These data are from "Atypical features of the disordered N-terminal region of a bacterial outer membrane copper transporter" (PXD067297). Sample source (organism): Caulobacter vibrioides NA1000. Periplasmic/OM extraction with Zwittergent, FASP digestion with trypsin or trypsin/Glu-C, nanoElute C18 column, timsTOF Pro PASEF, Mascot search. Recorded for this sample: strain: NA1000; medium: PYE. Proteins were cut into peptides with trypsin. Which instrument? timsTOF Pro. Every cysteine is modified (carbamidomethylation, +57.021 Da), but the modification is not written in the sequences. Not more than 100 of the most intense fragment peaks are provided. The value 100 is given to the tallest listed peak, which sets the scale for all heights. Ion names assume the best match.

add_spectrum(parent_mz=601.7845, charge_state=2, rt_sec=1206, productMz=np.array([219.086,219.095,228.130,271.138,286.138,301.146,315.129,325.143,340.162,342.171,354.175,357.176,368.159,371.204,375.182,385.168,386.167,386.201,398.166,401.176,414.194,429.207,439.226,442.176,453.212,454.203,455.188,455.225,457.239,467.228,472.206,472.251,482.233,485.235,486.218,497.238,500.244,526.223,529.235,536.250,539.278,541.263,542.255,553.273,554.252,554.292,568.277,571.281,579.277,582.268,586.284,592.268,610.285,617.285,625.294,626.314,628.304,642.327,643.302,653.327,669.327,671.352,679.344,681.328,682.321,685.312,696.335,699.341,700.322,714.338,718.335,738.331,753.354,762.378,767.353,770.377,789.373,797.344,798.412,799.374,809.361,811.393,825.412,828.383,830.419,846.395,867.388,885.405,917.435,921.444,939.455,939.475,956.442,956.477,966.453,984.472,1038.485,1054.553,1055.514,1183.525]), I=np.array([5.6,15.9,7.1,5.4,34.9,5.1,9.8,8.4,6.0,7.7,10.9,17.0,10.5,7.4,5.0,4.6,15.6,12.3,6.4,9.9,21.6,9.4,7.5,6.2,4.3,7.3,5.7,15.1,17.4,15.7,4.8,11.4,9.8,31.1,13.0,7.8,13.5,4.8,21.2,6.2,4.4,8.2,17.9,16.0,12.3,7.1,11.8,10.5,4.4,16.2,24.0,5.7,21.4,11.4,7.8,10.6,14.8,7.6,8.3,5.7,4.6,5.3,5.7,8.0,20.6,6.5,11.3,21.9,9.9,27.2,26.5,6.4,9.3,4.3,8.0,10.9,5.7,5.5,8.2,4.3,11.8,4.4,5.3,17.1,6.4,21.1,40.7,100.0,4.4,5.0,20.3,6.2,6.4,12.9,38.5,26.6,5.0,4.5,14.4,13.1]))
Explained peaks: 228.130 b3, 386.201 a5, 414.194 b5, 457.239 a6, 467.228 b6-H2O, 472.206 y4-NH3, 485.235 b6, 542.255 y5-H2O, 568.277 b7-H2O, 586.284 b7, 617.285 y6, 625.294 b8-H2O, 643.302 b8, 696.335 b9-H2O, 700.322 y7-H2O, 714.338 b9, 718.335 y7, 789.373 y8, 1038.485 b12-H2O
Best hit: VAGADATGAENVQ, secure, 98%
Molecular formula: C48H79N15O21 | Monoisotopic mass: 1201.5575 Da | Error: -2.5 ppm | Intensity explained: 22% | Cleavages seen: 6 of 12 | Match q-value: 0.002 | Specificity: one end was not made by the enzyme | Residues the ladder does not order: V1-G3, A4-D5, E10-Q13